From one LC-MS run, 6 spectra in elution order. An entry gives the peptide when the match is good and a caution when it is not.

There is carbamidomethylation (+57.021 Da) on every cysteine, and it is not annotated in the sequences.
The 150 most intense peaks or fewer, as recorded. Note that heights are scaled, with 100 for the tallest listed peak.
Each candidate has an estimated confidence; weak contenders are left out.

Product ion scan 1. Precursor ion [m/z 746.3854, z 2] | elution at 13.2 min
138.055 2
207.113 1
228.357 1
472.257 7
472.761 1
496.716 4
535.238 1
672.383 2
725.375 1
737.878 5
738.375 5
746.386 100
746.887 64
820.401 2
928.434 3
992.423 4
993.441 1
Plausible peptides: {"SFAKDRDLAANAGR": "weak"}
Measured neutral mass: 1490.756 Da
Fragment ions:
| m/z | ion |
|---|---|
| 207.113 | a2 |
| 472.257 | y9^2 |
| 472.761 | y9^2 isotope |
| 672.383 | y7 |
| 737.878 | parent-17^2 |
| 738.375 | parent-17^2 isotope |
| 746.386 | parent^2 |
| 746.887 | parent^2 isotope |
| 820.401 | b7 |

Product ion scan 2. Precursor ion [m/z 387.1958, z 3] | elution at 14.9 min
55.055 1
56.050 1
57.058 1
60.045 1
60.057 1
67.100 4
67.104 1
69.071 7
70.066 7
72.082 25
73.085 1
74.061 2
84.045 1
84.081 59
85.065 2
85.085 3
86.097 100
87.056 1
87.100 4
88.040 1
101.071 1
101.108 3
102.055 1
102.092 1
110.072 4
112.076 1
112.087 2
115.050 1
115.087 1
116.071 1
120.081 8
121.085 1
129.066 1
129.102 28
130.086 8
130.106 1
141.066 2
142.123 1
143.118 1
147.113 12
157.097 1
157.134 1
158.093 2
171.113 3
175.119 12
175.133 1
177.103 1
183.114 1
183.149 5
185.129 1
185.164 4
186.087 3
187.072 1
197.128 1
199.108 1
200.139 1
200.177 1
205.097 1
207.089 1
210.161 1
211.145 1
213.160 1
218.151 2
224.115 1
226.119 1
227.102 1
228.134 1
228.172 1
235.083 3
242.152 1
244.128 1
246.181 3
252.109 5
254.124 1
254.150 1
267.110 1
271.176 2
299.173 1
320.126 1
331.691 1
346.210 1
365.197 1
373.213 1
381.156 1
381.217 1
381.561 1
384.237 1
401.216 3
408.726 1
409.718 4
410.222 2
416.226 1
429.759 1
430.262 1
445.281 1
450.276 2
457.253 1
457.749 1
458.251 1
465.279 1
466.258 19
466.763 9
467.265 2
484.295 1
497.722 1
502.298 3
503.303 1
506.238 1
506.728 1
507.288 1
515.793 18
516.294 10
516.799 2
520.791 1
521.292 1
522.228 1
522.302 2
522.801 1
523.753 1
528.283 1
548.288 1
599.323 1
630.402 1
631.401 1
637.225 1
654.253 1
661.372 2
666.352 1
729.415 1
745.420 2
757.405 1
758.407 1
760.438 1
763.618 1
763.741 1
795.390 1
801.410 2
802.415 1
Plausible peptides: {"INHETDGFVK": "strong"}
Molecular formula: C51H78N14O17 | Share of listed intensity explained: 60% | Measured neutral mass: 1158.566 Da | Order not fixed by the main ion series: T5-D6
Fragment ions:
| m/z | ion |
|---|---|
| 72.082 | immonium V |
| 73.085 | immonium V isotope |
| 74.061 | y1^2 |
| 84.045 | immonium E-18 |
| 84.081 | immonium K-17 |
| 85.085 | immonium K-17 isotope |
| 86.097 | immonium L/I |
| 87.056 | immonium N |
| 87.100 | immonium L/I isotope |
| 88.040 | immonium D |
| 101.108 | immonium K |
| 102.055 | immonium E |
| 110.072 | immonium H |
| 120.081 | immonium F |
| 121.085 | immonium F isotope |
| 129.102 | y1-18 |
| 130.086 | y1-17 |
| 130.106 | y1-18 isotope |
| 147.113 | y1 |
| 177.103 | GF-28 internal |
| 197.128 | y3^2 |
| 200.139 | a2 |
| 205.097 | GF internal |
| 224.115 | NH-28 internal |
| 228.134 | b2 |
| 228.172 | y2-18 |
| 246.181 | y2 |
| 252.109 | NH internal |
| 267.110 | HE internal |
| 320.126 | DGF internal |
| 365.197 | b3 |
| 381.156 | NHE internal |
| 450.276 | y4 |
| 523.753 | y9^2 |
| 666.352 | y6 |
| 795.390 | y7 |
Likely also present: IGGAIDKGVGAAK, 3+, precursor 386.23. Ions: b2 171.113, y2 218.151, b4 299.173, y4 346.210, y5 445.281, y7 630.402

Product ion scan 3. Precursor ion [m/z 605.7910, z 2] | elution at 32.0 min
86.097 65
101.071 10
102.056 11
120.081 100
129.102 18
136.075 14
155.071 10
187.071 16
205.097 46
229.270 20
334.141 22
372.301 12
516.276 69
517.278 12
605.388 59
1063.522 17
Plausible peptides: {"FGEVFDPNTGK": "strong"}
Molecular formula: C55H79N13O18 | Share of listed intensity explained: 62% | Measured neutral mass: 1209.567 Da | Order not fixed by the main ion series: V4-D6, P7-K11
Fragment ions:
| m/z | ion |
|---|---|
| 102.056 | immonium E |
| 120.081 | immonium F |
| 129.102 | y1-18 |
| 187.071 | GE internal |
| 205.097 | b2 |
| 334.141 | b3 |
| 516.276 | y5 |
| 517.278 | y5 isotope |
| 1063.522 | y10 |

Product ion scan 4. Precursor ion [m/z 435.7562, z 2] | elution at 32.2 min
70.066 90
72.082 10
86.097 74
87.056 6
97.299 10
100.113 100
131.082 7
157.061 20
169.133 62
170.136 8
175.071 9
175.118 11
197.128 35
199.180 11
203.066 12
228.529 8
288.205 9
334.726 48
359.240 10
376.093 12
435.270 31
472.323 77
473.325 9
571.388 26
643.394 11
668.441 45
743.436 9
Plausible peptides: {"SDPVLALR": "very strong"}
Molecular formula: C38H67N11O12 | Share of listed intensity explained: 70% | Measured neutral mass: 869.498 Da | Order not fixed by the main ion series: S1-D2
Fragment ions:
| m/z | ion |
|---|---|
| 70.066 | immonium P |
| 72.082 | immonium V |
| 86.097 | immonium L/I |
| 169.133 | PV-28 internal |
| 170.136 | PV-28 internal isotope |
| 175.071 | a2 |
| 175.118 | y1 |
| 197.128 | PV internal |
| 203.066 | b2 |
| 288.205 | y2 |
| 334.726 | y6^2 |
| 359.240 | y3 |
| 472.323 | y4 |
| 473.325 | y4 isotope |
| 571.388 | y5 |
| 668.441 | y6 |

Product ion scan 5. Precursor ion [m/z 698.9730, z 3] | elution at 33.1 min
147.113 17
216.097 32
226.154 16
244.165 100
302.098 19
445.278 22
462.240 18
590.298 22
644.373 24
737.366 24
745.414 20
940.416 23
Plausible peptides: {"TNTDDRYFTDEFQAM[Oxidation]PK": "strong"}
Molecular formula: C90H131N23O33S | Share of listed intensity explained: 75% | Measured neutral mass: 2093.897 Da | Order not fixed by the main ion series: T1-N2, T3-E11, A14-M15
Fragment ions:
| m/z | ion |
|---|---|
| 147.113 | y1 |
| 216.097 | b2 |
| 226.154 | y2-18 |
| 244.165 | y2 |
| 462.240 | y4 |
| 590.298 | y5 |
| 737.366 | y6 |
| 940.416 | y15^2 |

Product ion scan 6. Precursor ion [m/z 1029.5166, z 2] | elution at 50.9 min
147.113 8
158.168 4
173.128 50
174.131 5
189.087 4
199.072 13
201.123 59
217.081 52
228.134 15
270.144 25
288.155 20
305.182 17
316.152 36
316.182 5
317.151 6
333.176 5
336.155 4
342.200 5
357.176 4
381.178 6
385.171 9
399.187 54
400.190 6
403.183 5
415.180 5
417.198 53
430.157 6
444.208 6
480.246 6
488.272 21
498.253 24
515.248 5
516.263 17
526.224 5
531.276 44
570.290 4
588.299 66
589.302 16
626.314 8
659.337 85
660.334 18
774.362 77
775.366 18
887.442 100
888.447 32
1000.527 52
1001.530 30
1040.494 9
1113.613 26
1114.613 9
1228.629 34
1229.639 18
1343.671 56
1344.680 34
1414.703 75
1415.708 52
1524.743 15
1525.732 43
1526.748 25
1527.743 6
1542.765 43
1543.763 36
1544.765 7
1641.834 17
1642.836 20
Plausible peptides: {"SLSEVQADDLILDAGPESAK": "very strong"}
Molecular formula: C87H144N22O35 | Share of listed intensity explained: 96% | Measured neutral mass: 2057.019 Da | Order not fixed by the main ion series: S1-L2, P16-E17, S18-A19
Fragment ions:
| m/z | ion |
|---|---|
| 147.113 | y1 |
| 173.128 | a2 |
| 174.131 | a2 isotope |
| 189.087 | SE-28 internal |
| 199.072 | SE-18 internal |
| 201.123 | b2 |
| 217.081 | SE internal |
| 228.134 | VQ internal |
| 270.144 | b3-18 |
| 288.155 | b3 |
| 305.182 | y3 |
| 316.152 | SEV internal |
| 342.200 | DLI internal |
| 357.176 | EVQ internal |
| 385.171 | PESA internal |
| 399.187 | b4-18 |
| 400.190 | b4-18 isotope |
| 415.180 | ADDL internal |
| 417.198 | b4 |
| 430.157 | QADD internal |
| 444.208 | SEVQ internal |
| 488.272 | a5 |
| 498.253 | b5-18 |
| 516.263 | b5 |
| 531.276 | y5 |
| 570.290 | y6-18 |
| 588.299 | y6 |
| 589.302 | y6 isotope |
| 626.314 | b6-18 |
| 659.337 | y7 |
| 774.362 | y8 |
| 775.366 | y8 isotope |
| 887.442 | y9 |
| 888.447 | y9 isotope |
| 1000.527 | y10 |
| 1001.530 | y10 isotope |
| 1040.494 | b10-18 |
| 1113.613 | y11 |
| 1114.613 | y11 isotope |
| 1228.629 | y12 |
| 1229.639 | y12 isotope |
| 1343.671 | y13 |
| 1344.680 | y13 isotope |
| 1414.703 | y14 |
| 1415.708 | y14 isotope |
| 1524.743 | y15-18 |
| 1525.732 | y15-17 |
| 1526.748 | y15-17 isotope |
| 1527.743 | y15-17 2nd isotope |
| 1542.765 | y15 |
| 1543.763 | y15 isotope |
| 1544.765 | y15 2nd isotope |
| 1641.834 | y16 |
| 1642.836 | y16 isotope |

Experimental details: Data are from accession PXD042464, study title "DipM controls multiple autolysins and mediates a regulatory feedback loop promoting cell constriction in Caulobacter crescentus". Origin (species): Caulobacter vibrioides. Sample conditions: strain: NA1000 derivative; material: cells; extract: anti-FLAG co-immunoprecipitation after formaldehyde crosslinking. Cleavage enzyme: trypsin. Instrument used: Q Exactive Plus. Fragmentation used: HCD.